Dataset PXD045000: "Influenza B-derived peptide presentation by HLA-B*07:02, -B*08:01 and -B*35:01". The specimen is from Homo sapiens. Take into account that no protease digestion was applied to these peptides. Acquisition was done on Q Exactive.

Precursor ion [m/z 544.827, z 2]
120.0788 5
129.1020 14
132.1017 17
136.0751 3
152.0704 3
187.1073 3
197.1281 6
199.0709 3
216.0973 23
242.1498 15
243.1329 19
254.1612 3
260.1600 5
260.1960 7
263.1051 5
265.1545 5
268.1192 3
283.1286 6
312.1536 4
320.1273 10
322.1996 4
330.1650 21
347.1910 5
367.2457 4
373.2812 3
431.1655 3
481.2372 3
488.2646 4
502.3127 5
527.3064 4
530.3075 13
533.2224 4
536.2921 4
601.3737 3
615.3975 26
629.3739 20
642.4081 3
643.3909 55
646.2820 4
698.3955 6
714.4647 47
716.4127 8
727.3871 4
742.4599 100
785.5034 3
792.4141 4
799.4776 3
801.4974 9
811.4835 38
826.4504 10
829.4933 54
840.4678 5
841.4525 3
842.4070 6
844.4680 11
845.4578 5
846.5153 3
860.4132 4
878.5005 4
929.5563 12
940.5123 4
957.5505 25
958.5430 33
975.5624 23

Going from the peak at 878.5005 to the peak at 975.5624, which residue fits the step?
Delta = 97.0619; match: proline (P) (residue mass 97.0528).

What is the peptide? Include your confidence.
IPRYIVSQL (confidence 0.99)

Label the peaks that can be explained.
132.1017,y1
136.0751,immonium Y
187.1073,internal VS
216.0973,internal SQ
242.1498,y2-H2O
243.1329,y2-NH3
254.1612,internal PR
260.1600,y2
322.1996,b5 2+
330.1650,y3-NH3
347.1910,y3
367.2457,b3
502.3127,a4
530.3075,b4
615.3975,a5
629.3739,internal PRYIV
643.3909,b5
714.4647,a6
716.4127,internal PRYIVS
742.4599,b6
801.4974,a7
811.4835,b7-H2O
829.4933,b7
878.5005,y7
929.5563,a8
957.5505,b8
958.5430,y8-NH3
975.5624,y8

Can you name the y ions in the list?
y1, y2, y3, y7 and y8.

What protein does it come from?
Microtubule-associated serine/threonine-protein kinase 2 (MAST2, Q6P0Q8), residues 458 to 466.

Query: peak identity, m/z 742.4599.
At m/z 742.4599 the ion is b6, which denotes the first 6 residues (IPRYIV), charge 1+.

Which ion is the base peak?
Assignment for m/z 742.4599: b6, i.e. the first 6 residues (IPRYIV), charge 1+.